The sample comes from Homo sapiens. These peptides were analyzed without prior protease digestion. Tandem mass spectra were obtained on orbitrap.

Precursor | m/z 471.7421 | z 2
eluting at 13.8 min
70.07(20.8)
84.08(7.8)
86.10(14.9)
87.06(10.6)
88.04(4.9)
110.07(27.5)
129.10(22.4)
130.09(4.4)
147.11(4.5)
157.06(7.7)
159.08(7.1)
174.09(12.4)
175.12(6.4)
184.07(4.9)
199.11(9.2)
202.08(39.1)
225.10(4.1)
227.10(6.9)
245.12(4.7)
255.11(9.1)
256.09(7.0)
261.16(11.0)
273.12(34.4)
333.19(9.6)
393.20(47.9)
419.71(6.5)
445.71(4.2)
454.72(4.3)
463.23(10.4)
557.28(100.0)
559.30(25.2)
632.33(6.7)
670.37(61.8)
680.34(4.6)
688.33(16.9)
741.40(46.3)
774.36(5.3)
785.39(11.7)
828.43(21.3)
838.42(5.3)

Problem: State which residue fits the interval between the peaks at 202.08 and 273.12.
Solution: Difference 71.04, in line with alanine (A) (residue mass 71.04).

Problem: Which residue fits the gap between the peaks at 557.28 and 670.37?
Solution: For a gap of 113.09, the match is leucine or isoleucine (L/I), with residue mass 113.08.

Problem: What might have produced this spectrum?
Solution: NSAISHTGR
Probability: 0.99

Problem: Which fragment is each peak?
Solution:
  175.12 y1
  333.19 y3
  557.28 y5
  670.37 y6
  741.40 y7
  828.43 y8
  202.08 b2
  273.12 b3
  184.07 b2-18
  255.11 b3-18
  256.09 b3-17
  87.06 a1
  174.09 a2
  245.12 a3
  463.23 prec-17^2+
  159.08 int. SA
  225.10 int. SH
  86.10 immonium L/I
  110.07 immonium H

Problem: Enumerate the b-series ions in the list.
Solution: b2 and b3.

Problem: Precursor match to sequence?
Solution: Compared with the calculated m/z (471.7412), the error amounts to +1.9 ppm.